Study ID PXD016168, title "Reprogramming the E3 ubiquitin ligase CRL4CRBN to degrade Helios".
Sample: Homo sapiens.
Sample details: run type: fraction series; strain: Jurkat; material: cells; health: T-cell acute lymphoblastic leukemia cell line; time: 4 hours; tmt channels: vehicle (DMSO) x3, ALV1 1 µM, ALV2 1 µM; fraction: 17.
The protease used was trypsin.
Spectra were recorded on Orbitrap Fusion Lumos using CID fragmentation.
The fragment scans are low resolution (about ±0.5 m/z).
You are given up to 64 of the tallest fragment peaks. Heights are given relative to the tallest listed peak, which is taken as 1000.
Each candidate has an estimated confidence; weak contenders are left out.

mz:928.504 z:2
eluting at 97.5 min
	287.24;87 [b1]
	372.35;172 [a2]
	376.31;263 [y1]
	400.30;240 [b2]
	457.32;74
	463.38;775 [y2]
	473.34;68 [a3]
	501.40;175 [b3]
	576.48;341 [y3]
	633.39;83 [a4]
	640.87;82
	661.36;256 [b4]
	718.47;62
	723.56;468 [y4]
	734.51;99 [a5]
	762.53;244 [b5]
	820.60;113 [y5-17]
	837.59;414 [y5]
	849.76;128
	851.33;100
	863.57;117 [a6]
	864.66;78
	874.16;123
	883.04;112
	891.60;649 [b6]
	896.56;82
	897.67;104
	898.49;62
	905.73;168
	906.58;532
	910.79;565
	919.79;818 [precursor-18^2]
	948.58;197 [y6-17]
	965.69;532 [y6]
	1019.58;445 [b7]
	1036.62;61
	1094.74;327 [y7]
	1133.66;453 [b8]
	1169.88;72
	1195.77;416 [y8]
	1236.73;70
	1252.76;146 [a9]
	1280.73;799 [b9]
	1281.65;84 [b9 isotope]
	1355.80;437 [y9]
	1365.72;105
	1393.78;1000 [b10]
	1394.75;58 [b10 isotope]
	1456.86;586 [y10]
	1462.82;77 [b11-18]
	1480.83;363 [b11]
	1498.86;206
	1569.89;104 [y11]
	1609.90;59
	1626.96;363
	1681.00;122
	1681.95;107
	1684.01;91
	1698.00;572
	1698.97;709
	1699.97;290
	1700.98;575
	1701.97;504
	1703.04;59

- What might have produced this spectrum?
  (tmt)-GLTC(cam)TEQNFISK(tmt)
Confidence: 99%

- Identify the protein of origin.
  S-formylglutathione hydrolase (ESD, P10768), residues 53 to 64.